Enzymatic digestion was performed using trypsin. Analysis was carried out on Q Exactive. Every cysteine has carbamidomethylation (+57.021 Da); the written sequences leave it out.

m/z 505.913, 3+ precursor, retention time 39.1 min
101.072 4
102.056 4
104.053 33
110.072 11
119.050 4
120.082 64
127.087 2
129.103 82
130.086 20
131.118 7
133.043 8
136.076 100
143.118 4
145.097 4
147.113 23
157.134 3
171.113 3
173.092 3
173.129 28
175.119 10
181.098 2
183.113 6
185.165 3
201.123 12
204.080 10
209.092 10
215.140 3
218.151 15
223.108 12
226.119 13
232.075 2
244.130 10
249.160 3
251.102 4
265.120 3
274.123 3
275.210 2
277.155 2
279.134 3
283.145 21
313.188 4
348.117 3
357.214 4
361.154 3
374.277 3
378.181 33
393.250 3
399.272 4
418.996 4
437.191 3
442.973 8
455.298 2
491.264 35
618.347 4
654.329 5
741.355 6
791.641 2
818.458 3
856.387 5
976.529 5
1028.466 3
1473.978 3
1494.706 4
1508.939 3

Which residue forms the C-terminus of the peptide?
That is lysine (K).

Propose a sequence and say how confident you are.
1. MDKITADSYLCAK [high, 99%]

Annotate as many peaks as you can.
- 147.113: y1
- 218.151: y2
- 378.181: y3
- 491.264: y4
- 654.329: y5
- 741.355: y6
- 856.387: y7
- 1028.466: y9
- 129.103: y1-18
- 130.086: y1-17
- 201.123: y2-17
- 361.154: y3-17
- 145.097: internal TA-28
- 173.092: internal TA
- 204.080: internal CA-28
- 215.140: internal IT
- 223.108: internal SY-28
- 232.075: internal CA
- 244.130: internal DK
- 249.160: internal YL-28
- 251.102: internal SY
- 274.123: internal LC
- 277.155: internal YL
- 357.214: internal DKI
- 104.053: imm. M
- 133.043: imm. C(cam)
- 136.076: imm. Y
Apparently also in the isolation window: FYEPSASLDEVKK (3+, m/z 504.93): y2 275.210, y3 374.277, y5 618.347, y7 818.458, y9 976.529